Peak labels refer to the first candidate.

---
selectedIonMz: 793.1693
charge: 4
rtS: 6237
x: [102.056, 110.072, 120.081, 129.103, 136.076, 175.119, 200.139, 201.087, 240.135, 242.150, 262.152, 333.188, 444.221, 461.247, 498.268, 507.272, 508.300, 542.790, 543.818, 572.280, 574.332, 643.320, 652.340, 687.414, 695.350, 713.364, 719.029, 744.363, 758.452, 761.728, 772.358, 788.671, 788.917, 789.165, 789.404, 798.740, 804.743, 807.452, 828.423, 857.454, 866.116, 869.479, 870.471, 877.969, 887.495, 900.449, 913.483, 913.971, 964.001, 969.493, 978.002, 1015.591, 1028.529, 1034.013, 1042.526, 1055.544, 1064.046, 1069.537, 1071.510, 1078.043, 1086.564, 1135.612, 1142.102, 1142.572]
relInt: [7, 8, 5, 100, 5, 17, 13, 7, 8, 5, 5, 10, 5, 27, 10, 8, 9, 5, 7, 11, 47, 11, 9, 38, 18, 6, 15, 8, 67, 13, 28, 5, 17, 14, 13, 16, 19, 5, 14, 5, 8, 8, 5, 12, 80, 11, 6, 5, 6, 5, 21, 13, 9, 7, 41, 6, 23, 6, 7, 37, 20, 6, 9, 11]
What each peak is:
imm(E)	102.056
y1	175.119
AK internal	200.139
EA internal	201.087
LQ internal	242.150
y2	262.152
y3	333.188
y4-NH3	444.221
y4	461.247
b9-H2O++	498.268
b9++	507.272
y9++	508.300
b10++	542.790
y10++	543.818
b5	572.280
y5	574.332
b6	643.320
b17+++	652.340
y6	687.414
b18+++	695.350
b19+++	719.029
a7	744.363
y7	758.452
b20+++	761.728
b7	772.358
precursor-H2O++++	788.671
precursor-NH3++++	788.917
precursor-NH3++++ iso1	789.165
b21+++	804.743
b22+++	828.423
b23+++	866.116
y8-H2O	869.479
y8-NH3	870.471
b15++	877.969
y8	887.495
b8	900.449
b16++	913.483
b17-NH3++	969.493
b17++	978.002
y9	1015.591
b18-NH3++	1034.013
b18++	1042.526
b19-NH3++	1069.537
b19++	1078.043
y20++	1135.612
Possible sequences:
  RAQSEAEKLAKERQEAEEAKEALLQASR	0.99
Chemical formula: C131H225N43O48; Calculated monoisotopic mass: 3168.6487 Da; Explained intensity: 73%; Protein's organism: Homo sapiens; Measured neutral mass: 3168.648 Da; Order not shown by the fragments: R1-E5, K11-E15

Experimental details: Derived from Homo sapiens. Recorded for this sample: material: peripheral blood mononuclear cells; treatment: inflammatory stimulation; extract: cytoplasmic protein fraction; method: Q Exactive, shotgun LC-MS/MS. Digestion was done with trypsin. The fragments were produced by HCD.